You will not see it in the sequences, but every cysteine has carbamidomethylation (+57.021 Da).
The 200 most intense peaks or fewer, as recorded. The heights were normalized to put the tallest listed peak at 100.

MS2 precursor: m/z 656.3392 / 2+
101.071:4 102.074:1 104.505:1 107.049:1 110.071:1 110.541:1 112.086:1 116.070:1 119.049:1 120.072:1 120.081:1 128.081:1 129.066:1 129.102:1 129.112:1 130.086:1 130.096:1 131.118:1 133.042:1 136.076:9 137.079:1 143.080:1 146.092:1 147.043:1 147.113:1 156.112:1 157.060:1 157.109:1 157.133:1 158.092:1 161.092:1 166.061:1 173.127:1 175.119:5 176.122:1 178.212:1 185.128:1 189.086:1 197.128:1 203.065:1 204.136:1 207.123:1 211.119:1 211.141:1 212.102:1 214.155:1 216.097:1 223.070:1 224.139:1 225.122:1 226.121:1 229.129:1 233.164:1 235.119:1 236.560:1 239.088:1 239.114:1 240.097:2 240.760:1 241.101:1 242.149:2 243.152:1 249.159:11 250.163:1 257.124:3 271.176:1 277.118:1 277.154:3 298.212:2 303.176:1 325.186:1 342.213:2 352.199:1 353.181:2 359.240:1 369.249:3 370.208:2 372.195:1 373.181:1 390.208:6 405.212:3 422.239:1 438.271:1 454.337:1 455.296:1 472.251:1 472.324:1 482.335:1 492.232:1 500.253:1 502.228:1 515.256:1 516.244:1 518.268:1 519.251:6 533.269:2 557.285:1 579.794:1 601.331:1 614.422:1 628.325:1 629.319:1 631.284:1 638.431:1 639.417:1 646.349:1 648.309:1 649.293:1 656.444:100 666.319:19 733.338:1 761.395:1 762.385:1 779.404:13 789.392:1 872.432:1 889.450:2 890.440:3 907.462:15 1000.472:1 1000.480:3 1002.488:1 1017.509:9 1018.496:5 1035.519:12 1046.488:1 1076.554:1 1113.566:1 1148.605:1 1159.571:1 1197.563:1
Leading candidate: YLQQIFESQR 99%
Modified residues: none; Molecular formula: C59H90N16O18; Monoisotopic mass: 1310.6619 Da; Backbone bonds with an ion: 9 of 9; Precursor neutral mass: 1310.664 Da
Interpreted peaks: 175.119 [y1 +R]; 303.176 [y2 +Q]; 390.208 [y3 +S]; 519.251 [y4 +E]; 666.319 [y5 +F]; 779.404 [y6 +I]; 907.462 [y7 +Q]; 1035.519 [y8 +Q]; 518.268 [y8 2+]; 1148.605 [y9 +L]; 277.154 [b2 +YL]; 405.212 [b3 +Q]; 533.269 [b4 +Q]; 646.349 [b5 +I]; 157.109 [y1-H2O]; 158.092 [y1-NH3]; 372.195 [y3-H2O]; 373.181 [y3-NH3]; 502.228 [y4-NH3]; 648.309 [y5-H2O]; 649.293 [y5-NH3]; 761.395 [y6-H2O]; 889.450 [y7-H2O]; 890.440 [y7-NH3]; 1017.509 [y8-H2O]; 1018.496 [y8-NH3]; 515.256 [b4-H2O]; 516.244 [b4-NH3]; 249.159 [a2]; 214.155 [internal LQ-CO]; 216.097 [internal SQ]; 229.129 [internal QQ-CO]; 242.149 [internal LQ]; 257.124 [internal QQ]; 277.118 [internal FE]; 370.208 [internal LQQ]; 101.071 [Q immonium]; 112.086 [R-NH3 immonium]; 120.081 [F immonium]; 129.112 [R immonium]; 136.076 [Y immonium]; 102.074 [Q immonium M+1]; 137.079 [Y immonium M+1]; 176.122 [y1 M+1]; 243.152 [internal LQ M+1]; 250.163 [a2 M+1]

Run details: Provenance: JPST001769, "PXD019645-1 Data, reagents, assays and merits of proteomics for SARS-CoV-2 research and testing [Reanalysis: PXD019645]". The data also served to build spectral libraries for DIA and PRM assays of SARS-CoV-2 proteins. Peptides were generated by digestion with trypsin. Analysis was carried out on Orbitrap Fusion Lumos.